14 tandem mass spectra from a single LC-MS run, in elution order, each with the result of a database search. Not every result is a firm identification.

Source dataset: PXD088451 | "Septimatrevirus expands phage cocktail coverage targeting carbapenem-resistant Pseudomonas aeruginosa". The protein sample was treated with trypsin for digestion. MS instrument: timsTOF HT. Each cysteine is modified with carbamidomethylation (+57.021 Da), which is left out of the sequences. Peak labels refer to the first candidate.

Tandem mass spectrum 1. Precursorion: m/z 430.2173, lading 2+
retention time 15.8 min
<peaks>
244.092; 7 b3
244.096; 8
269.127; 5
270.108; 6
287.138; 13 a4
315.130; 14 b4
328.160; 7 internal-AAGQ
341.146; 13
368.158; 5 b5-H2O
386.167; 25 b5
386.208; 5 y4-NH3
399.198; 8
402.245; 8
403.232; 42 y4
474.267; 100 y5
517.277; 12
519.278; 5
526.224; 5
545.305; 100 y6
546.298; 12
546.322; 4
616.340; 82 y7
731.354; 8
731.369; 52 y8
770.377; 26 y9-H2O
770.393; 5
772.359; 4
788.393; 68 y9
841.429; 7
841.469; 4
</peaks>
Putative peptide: AGDAAAGQAK
How sure: 0.99
Theoretical neutral mass: 858.4195 Da
Error: +0.6 ppm
Share of listed intensity explained: 83%

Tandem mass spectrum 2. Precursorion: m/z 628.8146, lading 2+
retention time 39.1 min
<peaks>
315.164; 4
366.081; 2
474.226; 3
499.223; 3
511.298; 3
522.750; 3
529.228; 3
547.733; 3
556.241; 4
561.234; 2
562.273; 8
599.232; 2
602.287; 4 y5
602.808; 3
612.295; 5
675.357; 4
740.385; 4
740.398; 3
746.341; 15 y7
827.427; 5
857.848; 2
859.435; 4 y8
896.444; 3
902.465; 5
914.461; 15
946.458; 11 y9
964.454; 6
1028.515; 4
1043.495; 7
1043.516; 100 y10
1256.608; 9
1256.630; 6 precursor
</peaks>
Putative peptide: NVPSLGSSENPR
How sure: 0.90
Theoretical neutral mass: 1255.6157 Da
Error: -0.8 ppm
Share of listed intensity explained: 55%

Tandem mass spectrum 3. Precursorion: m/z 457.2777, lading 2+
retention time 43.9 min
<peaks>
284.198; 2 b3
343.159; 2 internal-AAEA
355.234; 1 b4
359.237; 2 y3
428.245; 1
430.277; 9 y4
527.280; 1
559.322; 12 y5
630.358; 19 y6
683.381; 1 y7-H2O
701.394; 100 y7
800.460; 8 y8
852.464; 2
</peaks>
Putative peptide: LVAAEAIAR
How sure: 0.99
Theoretical neutral mass: 912.5393 Da
Error: +1.7 ppm
Share of listed intensity explained: 98%
From protein: Baseplate protein J-like barrel domain-containing protein (A0A6M4B7M4)

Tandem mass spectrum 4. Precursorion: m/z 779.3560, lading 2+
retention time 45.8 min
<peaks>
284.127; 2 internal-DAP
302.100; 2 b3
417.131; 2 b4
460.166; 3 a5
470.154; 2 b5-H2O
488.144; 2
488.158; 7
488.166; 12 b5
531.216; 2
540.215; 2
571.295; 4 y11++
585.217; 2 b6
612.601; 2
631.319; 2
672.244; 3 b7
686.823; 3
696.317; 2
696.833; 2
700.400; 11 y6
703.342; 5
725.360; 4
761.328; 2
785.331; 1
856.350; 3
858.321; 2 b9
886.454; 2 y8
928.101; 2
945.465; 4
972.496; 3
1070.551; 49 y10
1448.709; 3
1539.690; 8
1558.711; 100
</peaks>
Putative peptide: ADDDAPSGEPDVTIR
How sure: 0.90
Theoretical neutral mass: 1556.6954 Da
Error: +1.3 ppm
Share of listed intensity explained: 38%

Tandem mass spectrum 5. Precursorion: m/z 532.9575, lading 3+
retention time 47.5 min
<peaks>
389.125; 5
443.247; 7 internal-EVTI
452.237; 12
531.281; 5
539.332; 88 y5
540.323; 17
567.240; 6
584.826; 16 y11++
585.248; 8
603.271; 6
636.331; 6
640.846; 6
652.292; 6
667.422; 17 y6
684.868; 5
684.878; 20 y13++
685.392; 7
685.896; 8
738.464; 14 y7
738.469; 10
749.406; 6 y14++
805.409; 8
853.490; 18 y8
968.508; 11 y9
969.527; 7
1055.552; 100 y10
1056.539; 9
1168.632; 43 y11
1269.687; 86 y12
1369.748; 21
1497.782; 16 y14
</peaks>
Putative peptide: VEVTISN[Deamidated]DAKPVAPR
How sure: 0.98
Theoretical neutral mass: 1595.8519 Da
Error: -0.8 ppm
Share of listed intensity explained: 74%

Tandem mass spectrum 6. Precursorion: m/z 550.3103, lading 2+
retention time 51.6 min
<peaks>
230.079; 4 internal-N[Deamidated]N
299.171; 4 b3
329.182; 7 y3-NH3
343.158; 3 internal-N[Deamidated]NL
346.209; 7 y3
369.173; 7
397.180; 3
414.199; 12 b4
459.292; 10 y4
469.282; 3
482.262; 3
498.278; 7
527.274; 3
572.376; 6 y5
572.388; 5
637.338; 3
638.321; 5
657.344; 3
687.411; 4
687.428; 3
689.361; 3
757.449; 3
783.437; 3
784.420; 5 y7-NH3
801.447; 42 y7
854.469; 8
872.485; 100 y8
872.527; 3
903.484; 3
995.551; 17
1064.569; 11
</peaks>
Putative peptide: NLAN[Deamidated]NLLQAK
How sure: 0.60
Lower-ranked matches: NLANN[Deamidated]LLQAK (prob. 0.35)

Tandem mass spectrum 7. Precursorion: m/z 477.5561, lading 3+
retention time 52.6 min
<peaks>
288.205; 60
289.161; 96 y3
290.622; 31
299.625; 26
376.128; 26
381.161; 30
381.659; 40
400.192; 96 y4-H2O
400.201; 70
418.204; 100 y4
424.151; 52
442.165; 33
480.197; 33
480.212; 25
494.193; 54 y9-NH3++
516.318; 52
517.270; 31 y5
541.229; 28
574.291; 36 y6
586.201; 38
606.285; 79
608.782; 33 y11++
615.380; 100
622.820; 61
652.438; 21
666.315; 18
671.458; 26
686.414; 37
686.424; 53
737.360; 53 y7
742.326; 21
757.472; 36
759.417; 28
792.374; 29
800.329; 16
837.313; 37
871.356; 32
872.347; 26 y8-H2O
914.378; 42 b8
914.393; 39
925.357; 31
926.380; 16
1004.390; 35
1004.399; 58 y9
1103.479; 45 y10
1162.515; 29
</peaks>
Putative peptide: DVLVNEYGVEGGR, carrying an aluminium ion in place of three protons (+23.958 Da) at an undetermined site
How sure: 0.90

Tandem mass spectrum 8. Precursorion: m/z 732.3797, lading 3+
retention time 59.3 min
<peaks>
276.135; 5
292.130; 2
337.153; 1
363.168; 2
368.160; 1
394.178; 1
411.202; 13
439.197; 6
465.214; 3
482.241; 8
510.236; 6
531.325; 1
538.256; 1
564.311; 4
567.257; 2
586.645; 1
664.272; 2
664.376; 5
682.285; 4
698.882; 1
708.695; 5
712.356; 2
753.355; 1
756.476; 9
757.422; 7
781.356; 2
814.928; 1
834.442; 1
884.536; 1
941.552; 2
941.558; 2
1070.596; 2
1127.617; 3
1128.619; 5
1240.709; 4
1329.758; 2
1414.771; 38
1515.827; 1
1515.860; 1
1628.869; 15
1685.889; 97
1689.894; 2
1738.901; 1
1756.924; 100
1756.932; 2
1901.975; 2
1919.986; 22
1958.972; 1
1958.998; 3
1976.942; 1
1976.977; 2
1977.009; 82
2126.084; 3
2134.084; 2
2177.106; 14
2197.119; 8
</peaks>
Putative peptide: no peptide assigned

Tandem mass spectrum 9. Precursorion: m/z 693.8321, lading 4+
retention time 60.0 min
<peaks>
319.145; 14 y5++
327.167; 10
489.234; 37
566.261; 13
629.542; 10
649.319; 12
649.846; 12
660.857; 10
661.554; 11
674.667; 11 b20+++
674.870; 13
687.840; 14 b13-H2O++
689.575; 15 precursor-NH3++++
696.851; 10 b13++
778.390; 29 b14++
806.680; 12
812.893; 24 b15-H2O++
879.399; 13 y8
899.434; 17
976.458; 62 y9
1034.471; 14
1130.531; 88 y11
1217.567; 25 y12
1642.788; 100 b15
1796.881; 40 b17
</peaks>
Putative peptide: LKPSVAWSHDVDGYSPGPGANFEEGR
How sure: 0.90
Theoretical neutral mass: 2771.2940 Da
Error: +1.9 ppm
Share of listed intensity explained: 72%

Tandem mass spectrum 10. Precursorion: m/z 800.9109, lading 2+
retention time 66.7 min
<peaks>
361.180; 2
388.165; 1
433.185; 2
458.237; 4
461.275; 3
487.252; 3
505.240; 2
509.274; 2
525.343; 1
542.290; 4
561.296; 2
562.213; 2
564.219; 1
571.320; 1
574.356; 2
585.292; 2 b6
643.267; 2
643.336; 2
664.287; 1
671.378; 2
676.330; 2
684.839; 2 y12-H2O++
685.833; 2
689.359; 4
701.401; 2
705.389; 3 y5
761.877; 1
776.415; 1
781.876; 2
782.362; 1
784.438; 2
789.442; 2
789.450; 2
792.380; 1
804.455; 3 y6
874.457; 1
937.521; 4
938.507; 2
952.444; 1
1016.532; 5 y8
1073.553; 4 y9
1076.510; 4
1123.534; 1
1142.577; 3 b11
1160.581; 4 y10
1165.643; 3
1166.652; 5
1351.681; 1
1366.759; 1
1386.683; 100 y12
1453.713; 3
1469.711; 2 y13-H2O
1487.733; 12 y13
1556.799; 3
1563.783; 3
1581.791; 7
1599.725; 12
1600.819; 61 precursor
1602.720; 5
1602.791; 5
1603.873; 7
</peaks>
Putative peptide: ITPESGPDVFVHFR
How sure: 0.99
Theoretical neutral mass: 1599.8045 Da
Error: +1.7 ppm
Share of listed intensity explained: 62%

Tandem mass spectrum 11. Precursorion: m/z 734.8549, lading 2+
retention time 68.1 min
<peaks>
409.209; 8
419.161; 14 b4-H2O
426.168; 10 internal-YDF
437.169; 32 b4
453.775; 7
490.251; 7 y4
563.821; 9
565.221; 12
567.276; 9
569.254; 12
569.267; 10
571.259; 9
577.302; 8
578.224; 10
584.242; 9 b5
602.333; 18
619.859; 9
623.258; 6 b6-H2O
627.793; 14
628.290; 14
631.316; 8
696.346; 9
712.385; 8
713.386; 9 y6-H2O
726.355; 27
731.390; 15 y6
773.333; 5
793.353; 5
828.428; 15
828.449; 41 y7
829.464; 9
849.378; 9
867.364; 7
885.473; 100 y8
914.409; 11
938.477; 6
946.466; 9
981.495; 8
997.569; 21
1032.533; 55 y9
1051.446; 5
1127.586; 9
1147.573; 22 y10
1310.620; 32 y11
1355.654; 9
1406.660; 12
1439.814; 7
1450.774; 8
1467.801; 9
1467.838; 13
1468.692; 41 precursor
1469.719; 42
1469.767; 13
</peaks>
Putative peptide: GTYDFGPQLN[Deamidated]DLK
How sure: 0.90
Theoretical neutral mass: 1467.6882 Da
Error: +4.8 ppm
Share of listed intensity explained: 48%

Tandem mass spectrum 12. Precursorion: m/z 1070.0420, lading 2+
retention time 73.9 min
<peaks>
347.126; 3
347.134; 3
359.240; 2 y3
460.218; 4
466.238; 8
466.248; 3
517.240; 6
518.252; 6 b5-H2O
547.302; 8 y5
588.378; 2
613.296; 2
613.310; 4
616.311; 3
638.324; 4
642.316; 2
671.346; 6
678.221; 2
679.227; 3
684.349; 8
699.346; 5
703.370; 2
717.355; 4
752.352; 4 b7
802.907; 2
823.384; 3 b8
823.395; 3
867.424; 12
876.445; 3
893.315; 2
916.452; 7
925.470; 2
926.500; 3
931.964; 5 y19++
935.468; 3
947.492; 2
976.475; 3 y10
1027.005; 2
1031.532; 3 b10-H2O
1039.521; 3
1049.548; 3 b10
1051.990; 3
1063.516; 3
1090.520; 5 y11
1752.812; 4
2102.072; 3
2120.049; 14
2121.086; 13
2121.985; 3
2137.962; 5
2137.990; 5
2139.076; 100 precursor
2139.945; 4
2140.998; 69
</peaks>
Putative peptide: IYASTTN[Deamidated]ALINTGDGVGMALR
How sure: 0.85
Lower-ranked matches: none of these (prob. 0.15)
Theoretical neutral mass: 2138.0678 Da
Error: +0.8 ppm
Share of listed intensity explained: 37%

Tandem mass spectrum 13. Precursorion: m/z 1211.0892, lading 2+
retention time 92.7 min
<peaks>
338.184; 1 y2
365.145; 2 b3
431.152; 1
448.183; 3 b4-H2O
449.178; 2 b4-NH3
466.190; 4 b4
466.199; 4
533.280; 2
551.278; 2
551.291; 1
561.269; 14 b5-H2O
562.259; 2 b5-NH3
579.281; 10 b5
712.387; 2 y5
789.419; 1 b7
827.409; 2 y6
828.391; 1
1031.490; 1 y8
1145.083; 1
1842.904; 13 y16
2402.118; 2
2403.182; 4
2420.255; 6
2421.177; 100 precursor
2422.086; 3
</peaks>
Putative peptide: SNYTIPLASDQSLGFDFNIYR
How sure: 0.90
Theoretical neutral mass: 2420.1648 Da
Error: -0.4 ppm
Share of listed intensity explained: 85%

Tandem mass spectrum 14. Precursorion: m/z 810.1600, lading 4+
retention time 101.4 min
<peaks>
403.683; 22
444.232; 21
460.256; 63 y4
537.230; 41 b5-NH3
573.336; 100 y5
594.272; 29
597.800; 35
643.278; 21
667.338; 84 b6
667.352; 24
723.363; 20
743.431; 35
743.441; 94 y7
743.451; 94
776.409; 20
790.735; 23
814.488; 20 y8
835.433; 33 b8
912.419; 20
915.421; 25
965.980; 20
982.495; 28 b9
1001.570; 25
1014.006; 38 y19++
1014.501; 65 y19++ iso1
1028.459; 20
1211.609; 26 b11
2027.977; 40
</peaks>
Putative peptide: LNDPNLPAFQTPPSQGWSTADWAGIIGDIR
How sure: 0.90
Theoretical neutral mass: 3236.5891 Da
Error: +6.7 ppm
Share of listed intensity explained: 55%
From protein: Capsid and scaffold protein (A0A6M4B771)